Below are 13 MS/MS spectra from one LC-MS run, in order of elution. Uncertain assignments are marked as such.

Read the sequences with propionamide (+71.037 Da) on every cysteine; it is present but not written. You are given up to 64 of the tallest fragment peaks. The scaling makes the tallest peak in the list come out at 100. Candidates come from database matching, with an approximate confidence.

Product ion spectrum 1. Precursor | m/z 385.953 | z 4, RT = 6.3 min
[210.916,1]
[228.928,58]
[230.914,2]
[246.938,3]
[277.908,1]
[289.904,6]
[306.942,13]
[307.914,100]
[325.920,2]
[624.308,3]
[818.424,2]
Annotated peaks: 624.308 y5, 818.424 b8
Proposed sequence: KKGGSMQTVSSQFR
Probability: 60%
Alternative assignments: another sequence or form, 40%
Measured neutral mass: 1539.783 Da

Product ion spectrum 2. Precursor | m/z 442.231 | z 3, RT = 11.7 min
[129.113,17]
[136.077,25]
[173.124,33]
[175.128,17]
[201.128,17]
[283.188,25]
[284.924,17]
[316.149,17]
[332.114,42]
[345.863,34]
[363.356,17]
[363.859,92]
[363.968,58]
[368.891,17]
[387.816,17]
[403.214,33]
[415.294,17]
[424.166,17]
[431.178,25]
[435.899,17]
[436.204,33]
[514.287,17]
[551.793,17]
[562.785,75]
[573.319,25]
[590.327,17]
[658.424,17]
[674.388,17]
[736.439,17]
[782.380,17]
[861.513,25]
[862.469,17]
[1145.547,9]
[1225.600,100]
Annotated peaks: 562.785 y9^2, 1225.600 y10, 316.149 b3, 431.178 b4, 129.113 imm R, 136.077 imm Y
Proposed sequence: VTDDISEVKYR
Probability: 90%
Matched intensity: 27%; Cleavages seen: 4 of 10; Source protein: Nebulin (NEB, A0A8C4F3W3); Measured neutral mass: 1323.671 Da

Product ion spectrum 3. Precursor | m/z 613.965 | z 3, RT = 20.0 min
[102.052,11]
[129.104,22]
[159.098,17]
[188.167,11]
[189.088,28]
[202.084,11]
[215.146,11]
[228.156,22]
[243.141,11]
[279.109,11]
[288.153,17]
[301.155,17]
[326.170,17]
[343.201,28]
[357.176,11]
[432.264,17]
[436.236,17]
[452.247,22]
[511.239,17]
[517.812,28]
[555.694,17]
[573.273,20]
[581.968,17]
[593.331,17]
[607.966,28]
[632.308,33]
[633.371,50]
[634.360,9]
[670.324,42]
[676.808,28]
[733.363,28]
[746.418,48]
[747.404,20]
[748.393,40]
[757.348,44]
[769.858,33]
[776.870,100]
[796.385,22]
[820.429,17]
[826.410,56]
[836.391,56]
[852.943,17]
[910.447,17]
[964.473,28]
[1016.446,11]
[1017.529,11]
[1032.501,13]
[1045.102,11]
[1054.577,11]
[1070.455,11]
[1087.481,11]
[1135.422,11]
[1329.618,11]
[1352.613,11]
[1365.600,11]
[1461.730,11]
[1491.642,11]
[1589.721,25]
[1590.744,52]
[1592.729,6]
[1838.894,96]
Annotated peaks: 836.391 y8, 964.473 y9, 1352.613 y12, 676.808 y12^2, 733.363 y13^2, 776.870 y14^2, 826.410 y15^2, 189.088 b2, 288.153 b3, 129.104 y1-H2O, 357.176 b4-H2O, 1491.642 b13-NH3, 607.966 p-H2O^3
Proposed sequence: TSVSLSWDKPEYDGGAK
Probability: 90%
Matched intensity: 29%; Cleavages seen: 6 of 16; Source protein: Titin (A0A8P4FY84); Measured neutral mass: 1838.873 Da

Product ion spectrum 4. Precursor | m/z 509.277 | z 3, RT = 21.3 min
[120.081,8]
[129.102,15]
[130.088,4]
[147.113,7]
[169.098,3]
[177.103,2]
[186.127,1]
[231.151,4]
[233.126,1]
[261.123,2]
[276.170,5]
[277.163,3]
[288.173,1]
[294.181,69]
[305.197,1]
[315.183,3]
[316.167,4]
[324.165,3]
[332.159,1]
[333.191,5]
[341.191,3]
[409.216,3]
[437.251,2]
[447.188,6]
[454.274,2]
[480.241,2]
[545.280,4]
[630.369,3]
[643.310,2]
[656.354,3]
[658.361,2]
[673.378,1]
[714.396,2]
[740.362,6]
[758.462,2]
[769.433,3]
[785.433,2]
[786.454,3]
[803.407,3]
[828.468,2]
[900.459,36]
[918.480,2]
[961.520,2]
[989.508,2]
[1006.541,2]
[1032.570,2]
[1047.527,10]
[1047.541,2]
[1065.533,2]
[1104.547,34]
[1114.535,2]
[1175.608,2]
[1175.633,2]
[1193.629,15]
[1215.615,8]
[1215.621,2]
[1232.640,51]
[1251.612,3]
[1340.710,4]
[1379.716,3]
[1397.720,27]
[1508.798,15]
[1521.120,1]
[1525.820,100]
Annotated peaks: 147.113 y1, 294.181 y2, 480.241 y4, 643.310 y5, 740.362 y6, 1193.629 y10, 1340.710 y11, 1397.720 y12, 186.127 b2, 333.191 b3, 673.378 b6, 786.454 b7, 1232.640 b11, 1379.716 b12, 129.102 y1-H2O, 130.088 y1-NH3, 276.170 y2-H2O, 1175.633 y10-H2O, 169.098 b2-NH3, 315.183 b3-H2O, 316.167 b3-NH3, 656.354 b6-NH3, 769.433 b7-NH3, 1215.615 b11-NH3, 305.197 a3, 758.462 a7, 1525.820 p, 233.126 int. PY-CO, 261.123 int. PY, 332.159 int. FPS, 341.191 int. PSR, 447.188 int. PYAD, 454.274 int. PSRI, 714.396 int. PSRIPY, 120.081 imm F
Proposed sequence: KGFPSRIPYADFK
Probability: 99%
Matched intensity: 71%; Cleavages seen: 9 of 12; Measured neutral mass: 1524.809 Da

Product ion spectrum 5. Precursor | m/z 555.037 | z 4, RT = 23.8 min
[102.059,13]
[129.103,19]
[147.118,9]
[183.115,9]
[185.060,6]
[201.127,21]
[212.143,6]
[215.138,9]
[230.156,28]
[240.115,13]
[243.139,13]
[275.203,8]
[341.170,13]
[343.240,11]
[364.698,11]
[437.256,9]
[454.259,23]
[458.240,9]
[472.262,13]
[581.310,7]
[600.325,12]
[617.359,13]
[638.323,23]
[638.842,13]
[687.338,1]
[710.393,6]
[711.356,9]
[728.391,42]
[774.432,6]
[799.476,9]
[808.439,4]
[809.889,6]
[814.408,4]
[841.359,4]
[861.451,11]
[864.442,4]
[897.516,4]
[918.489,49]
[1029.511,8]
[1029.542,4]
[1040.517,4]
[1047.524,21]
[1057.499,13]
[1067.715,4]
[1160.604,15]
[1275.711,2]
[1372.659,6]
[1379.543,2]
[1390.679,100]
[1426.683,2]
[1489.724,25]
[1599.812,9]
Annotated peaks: 275.203 y2, 774.432 y6, 861.451 y7, 918.489 y8, 1047.524 y9, 1160.604 y10, 638.323 y11^2, 1390.679 y12, 1489.724 y13, 343.240 b3, 600.325 b5, 728.391 b6, 364.698 b6^2, 1057.499 b9, 129.103 y1-H2O, 1029.511 y9-H2O, 1372.659 y12-H2O, 687.338 y12-NH3^2, 1599.812 y14-H2O, 864.442 y15-H2O^2, 212.143 b2-H2O, 454.259 b4-H2O, 710.393 b6-H2O, 711.356 b6-NH3, 1426.683 b13-NH3
Proposed sequence: TKLEQQVDDLEGSLEQEKK
Probability: 98%
Matched intensity: 65%; Cleavages seen: 11 of 18; Measured neutral mass: 2216.119 Da

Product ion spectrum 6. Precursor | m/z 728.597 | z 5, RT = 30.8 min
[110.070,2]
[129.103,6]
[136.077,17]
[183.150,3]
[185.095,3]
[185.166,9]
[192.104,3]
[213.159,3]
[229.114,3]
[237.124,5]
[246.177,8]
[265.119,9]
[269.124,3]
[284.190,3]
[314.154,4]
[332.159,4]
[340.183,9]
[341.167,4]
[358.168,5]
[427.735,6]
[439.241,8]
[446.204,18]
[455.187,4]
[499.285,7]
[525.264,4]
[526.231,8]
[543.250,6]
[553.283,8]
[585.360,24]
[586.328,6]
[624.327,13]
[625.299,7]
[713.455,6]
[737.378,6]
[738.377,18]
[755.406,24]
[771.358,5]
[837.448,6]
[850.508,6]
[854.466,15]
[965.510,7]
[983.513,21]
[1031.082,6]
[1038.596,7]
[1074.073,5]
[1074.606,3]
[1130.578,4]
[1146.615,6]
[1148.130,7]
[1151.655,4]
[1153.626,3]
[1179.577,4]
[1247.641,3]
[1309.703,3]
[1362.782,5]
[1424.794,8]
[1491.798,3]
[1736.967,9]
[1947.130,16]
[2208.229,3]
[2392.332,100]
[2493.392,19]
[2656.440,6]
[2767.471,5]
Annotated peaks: 246.177 y2, 585.360 y5, 713.455 y6, 850.508 y7, 1038.596 y9, 1424.794 y13, 1736.967 y16, 1947.130 y18, 1031.082 y19^2, 2208.229 y20, 1148.130 y21^2, 2392.332 y22, 2493.392 y23, 2656.440 y24, 213.159 b2, 499.285 b5, 755.406 b8, 854.466 b9, 983.513 b10, 1247.641 b12, 129.103 y1-H2O, 2767.471 y25-H2O, 624.327 b7-NH3, 738.377 b8-NH3, 837.448 b9-NH3, 965.510 b10-H2O, 185.166 a2, 237.124 int. YT-CO, 265.119 int. YT, 332.159 int. PSF, 446.204 int. PSFN, 110.070 imm H, 136.077 imm Y
Proposed sequence: VIANTAANVEYTPSFNPIALKDSALSTHKPIEVK
Probability: 99%
Matched intensity: 73%; Cleavages seen: 18 of 33; Source protein: LIM domain binding 3b (ldb3b, A0A8C4IDL8); Measured neutral mass: 3637.949 Da

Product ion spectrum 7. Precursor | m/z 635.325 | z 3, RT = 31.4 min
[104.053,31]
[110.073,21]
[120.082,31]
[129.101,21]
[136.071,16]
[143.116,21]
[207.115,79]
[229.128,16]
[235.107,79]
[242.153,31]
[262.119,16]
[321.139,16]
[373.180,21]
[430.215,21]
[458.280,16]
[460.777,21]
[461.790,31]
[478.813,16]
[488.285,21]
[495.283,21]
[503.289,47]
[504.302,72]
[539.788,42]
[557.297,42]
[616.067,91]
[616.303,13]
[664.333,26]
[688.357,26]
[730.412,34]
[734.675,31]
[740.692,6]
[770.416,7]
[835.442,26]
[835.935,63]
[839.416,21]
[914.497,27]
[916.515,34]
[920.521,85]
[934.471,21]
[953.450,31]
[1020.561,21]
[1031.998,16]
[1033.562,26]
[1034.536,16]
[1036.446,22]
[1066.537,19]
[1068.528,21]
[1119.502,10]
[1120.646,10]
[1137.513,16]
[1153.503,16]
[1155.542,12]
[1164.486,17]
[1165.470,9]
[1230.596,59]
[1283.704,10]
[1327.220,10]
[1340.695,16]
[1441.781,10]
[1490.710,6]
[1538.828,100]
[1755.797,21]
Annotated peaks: 920.521 y8, 1120.646 y10, 1283.704 y11, 1340.695 y12, 1441.781 y13, 1538.828 y14, 835.442 y15^2, 557.297 y15^3, 235.107 b2, 207.115 a2, 104.053 imm M, 110.073 imm H, 120.082 imm F
Proposed sequence: SFMPTGYSLPHDTPLIK
Probability: 90%
Matched intensity: 31%; Cleavages seen: 7 of 16; Source protein: Nebulin (NEB, A0A8C4F3W3); Measured neutral mass: 1902.953 Da

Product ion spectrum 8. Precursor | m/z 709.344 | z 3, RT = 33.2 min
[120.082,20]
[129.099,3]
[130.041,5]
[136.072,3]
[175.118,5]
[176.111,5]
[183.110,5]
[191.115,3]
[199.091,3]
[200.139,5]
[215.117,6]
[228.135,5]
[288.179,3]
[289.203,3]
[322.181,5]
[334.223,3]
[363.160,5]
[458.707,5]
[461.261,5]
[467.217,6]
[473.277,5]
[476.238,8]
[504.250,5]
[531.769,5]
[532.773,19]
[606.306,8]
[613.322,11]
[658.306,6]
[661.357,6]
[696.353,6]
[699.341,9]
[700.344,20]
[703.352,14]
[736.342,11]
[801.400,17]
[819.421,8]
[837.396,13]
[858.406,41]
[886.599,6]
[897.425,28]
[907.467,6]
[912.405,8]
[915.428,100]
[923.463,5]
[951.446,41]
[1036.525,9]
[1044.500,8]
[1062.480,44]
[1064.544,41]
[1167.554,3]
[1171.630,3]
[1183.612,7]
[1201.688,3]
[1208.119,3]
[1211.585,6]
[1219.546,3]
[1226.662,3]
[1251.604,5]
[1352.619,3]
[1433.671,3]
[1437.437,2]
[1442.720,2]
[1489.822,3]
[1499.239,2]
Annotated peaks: 175.118 y1, 700.344 y5, 801.400 y6, 858.406 y7, 915.428 y8, 1062.480 y9, 837.396 b7, 951.446 b8, 476.238 b8^2, 1064.544 b9, 532.773 b9^2, 1211.585 b10, 606.306 b10^2, 897.425 y8-H2O, 1044.500 y9-H2O, 467.217 b8-H2O^2, 1251.604 b11-NH3, 1183.612 a10, 703.352 p-H2O^3, 200.139 int. NL-CO, 228.135 int. NL, 120.082 imm F
Proposed sequence: DTRYTVTNLFGGTSYQFR
Probability: 90%
Matched intensity: 70%; Cleavages seen: 8 of 17; Source protein: Titin (A0A8P4FY84); Measured neutral mass: 2125.010 Da

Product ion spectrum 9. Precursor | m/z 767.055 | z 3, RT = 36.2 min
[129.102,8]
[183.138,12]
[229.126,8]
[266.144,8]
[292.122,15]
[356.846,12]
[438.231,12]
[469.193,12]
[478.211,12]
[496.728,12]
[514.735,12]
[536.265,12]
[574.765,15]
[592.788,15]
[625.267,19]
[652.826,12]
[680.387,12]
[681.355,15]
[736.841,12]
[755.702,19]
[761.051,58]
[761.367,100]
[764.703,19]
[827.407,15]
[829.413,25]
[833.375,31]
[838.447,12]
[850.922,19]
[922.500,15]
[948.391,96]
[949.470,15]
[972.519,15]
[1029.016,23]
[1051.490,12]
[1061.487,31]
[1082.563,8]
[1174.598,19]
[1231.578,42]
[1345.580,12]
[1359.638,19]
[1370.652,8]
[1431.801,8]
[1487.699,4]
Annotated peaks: 478.211 y3, 625.267 y4, 833.375 y6, 948.391 y7, 1061.487 y8, 1231.578 y10, 1359.638 y11, 850.922 y14^2, 1029.016 y17^2, 827.407 b7, 469.193 b4-NH3, 681.355 b6-NH3, 922.500 b8-H2O, 829.413 b15-NH3^2, 761.051 p-H2O^3, 761.367 p-NH3^3
Proposed sequence: QNKDLVELQGLIDAHFECR
Probability: 99%
Matched intensity: 62%; Cleavages seen: 10 of 18; Source protein: Troponin T type 3a (skeletal, fast) (tnnt3a, A0A8C4NRE8); Measured neutral mass: 2298.143 Da

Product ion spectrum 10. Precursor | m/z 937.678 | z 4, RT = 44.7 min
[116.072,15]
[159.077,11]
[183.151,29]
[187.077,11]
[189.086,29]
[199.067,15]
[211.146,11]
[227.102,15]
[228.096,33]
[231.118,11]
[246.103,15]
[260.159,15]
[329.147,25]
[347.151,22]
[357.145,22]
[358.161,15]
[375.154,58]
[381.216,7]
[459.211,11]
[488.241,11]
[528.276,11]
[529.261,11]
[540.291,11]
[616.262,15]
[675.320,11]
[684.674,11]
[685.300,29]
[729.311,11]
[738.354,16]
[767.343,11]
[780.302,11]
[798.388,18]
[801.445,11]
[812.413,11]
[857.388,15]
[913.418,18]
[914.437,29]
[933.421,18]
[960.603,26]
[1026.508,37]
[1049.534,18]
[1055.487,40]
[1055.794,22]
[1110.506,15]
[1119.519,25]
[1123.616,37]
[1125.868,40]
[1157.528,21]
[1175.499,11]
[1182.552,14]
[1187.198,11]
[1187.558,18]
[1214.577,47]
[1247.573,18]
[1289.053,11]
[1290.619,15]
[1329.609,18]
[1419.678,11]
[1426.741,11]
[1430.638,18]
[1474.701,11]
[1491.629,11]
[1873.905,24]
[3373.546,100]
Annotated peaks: 798.388 y6, 913.418 y7, 1026.508 y8, 1214.577 y10, 1329.609 y11, 1430.638 y12, 3373.546 y29, 1187.198 y31^3, 189.086 b2, 375.154 b4, 1157.528 y20-H2O^2, 228.096 b3-H2O, 357.145 b4-H2O, 933.421 p-NH3^4, 358.161 int. EID, 685.300 int. PISEEE
Proposed sequence: STGEPISEEEIDELMKDGDKNTDGMLDFDEFLK
Probability: 90%
Matched intensity: 39%; Cleavages seen: 8 of 32; Source protein: Troponin C, skeletal muscle (tnnc2.2, A0A8C4NRD4); Measured neutral mass: 3746.683 Da

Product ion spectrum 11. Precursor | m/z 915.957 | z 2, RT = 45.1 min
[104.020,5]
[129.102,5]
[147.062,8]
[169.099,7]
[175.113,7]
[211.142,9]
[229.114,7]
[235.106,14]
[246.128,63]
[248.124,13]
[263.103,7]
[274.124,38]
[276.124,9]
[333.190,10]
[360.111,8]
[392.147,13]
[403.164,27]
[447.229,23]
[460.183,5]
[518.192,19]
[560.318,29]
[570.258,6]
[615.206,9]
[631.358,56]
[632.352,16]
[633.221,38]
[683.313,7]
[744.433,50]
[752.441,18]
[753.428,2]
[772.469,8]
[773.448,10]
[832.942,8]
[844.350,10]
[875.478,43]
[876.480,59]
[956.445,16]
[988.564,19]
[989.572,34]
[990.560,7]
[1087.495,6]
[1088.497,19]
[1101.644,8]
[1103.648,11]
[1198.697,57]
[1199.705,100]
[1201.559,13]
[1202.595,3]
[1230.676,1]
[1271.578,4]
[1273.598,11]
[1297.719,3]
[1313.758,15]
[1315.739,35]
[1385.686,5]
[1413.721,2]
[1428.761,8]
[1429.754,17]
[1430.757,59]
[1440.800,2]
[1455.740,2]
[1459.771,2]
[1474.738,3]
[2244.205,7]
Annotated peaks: 333.190 y3, 447.229 y4, 560.318 y5, 631.358 y6, 744.433 y7, 875.478 y8, 988.564 y9, 1101.644 y10, 1198.697 y11, 1428.761 y13, 274.124 b2, 403.164 b3, 518.192 b4, 633.221 b5, 956.445 b8, 1087.495 b9, 1271.578 b11, 615.206 b5-H2O, 246.128 a2
Proposed sequence: CVEDDPLLMLALNSAR
Probability: 99%
Matched intensity: 46%; Cleavages seen: 12 of 15; Source protein: Nebulin (NEB, A0A8C4F3W3); Measured neutral mass: 1829.899 Da

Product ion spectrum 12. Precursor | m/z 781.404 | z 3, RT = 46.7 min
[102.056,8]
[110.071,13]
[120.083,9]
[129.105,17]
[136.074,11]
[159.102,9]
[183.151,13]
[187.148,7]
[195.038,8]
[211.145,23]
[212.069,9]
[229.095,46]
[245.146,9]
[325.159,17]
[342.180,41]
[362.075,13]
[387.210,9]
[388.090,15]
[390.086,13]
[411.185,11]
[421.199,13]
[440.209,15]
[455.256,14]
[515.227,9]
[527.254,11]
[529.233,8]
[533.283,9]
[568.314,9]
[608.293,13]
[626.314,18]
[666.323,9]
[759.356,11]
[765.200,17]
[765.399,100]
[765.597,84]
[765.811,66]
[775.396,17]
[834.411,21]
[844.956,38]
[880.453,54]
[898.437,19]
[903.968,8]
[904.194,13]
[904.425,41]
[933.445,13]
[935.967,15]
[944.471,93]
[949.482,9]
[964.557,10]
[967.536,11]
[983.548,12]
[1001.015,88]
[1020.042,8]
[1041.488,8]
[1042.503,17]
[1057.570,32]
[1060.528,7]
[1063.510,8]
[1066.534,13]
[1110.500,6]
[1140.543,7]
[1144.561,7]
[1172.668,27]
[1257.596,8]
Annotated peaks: 775.396 y6, 880.453 y15^2, 944.471 y16^2, 1001.015 y17^2, 1057.570 y18^2, 229.095 b2, 342.180 b3, 455.256 b4, 1140.543 b10, 1020.042 b18^2, 935.967 y16-NH3^2, 212.069 b2-NH3, 765.399 b7-H2O, 102.056 imm E
Proposed sequence: NNLLQAEVEELRSALEQTER
Probability: 90%
Matched intensity: 40%; Cleavages seen: 7 of 19; Source protein: Myosin heavy chain 7 (LOC127361435, A0A8P4GV06); Measured neutral mass: 2341.190 Da

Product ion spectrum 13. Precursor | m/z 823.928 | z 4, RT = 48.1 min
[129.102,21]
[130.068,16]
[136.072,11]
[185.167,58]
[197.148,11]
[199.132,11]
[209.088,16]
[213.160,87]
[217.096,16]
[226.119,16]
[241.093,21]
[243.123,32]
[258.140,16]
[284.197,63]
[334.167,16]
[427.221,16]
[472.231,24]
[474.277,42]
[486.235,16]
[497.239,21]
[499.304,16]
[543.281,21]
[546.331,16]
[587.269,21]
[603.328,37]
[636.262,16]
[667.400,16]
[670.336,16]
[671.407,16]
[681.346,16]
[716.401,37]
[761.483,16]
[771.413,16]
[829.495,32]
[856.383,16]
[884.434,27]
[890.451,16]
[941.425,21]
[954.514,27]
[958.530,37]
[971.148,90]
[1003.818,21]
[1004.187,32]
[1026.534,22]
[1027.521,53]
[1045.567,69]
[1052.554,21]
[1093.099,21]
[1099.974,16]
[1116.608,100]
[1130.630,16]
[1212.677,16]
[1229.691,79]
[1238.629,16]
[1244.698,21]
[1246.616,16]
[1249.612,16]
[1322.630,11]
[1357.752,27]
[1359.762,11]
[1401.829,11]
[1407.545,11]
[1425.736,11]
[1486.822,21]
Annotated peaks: 474.277 y3, 603.328 y4, 716.401 y5, 829.495 y6, 958.530 y7, 1045.567 y8, 1116.608 y9, 1229.691 y10, 1486.822 y12, 1003.818 y24^3, 1027.521 y25^3, 213.160 b2, 284.197 b3, 1212.677 y10-NH3, 185.167 a2
Proposed sequence: VLAVNQENEKLM[Oxidation]EEYEKLASELLEWIR
Probability: 90%
Matched intensity: 45%; Cleavages seen: 11 of 26; Measured neutral mass: 3291.683 Da

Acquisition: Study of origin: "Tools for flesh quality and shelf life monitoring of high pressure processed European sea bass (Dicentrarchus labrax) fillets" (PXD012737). Sample source (organism): Dicentrarchus labrax. The study tests how high pressure processing (600 MPa, 25 °C, 5 min) affects the quality and shelf life of European sea bass fillets stored at 2 °C, compared with unprocessed control fillets. Label-free SWATH-MS proteomics was run on pooled myofibrillar and sarcoplasmic protein extracts from control and processed fillets after short-term and long-term storage. Myofibrillar (Tris/DTT/SDS) or sarcoplasmic (Tris) muscle extracts, acrylamide alkylation, short-GeLC in-gel trypsin digestion, C18 cleanup; nanoLC ChromXP C18 45 min gradient, TripleTOF 5600, IDA library of pooled mixture then SWATH per pool. Sample conditions: run type: pooled QC. The digestion used trypsin. Run on TripleTOF 5600.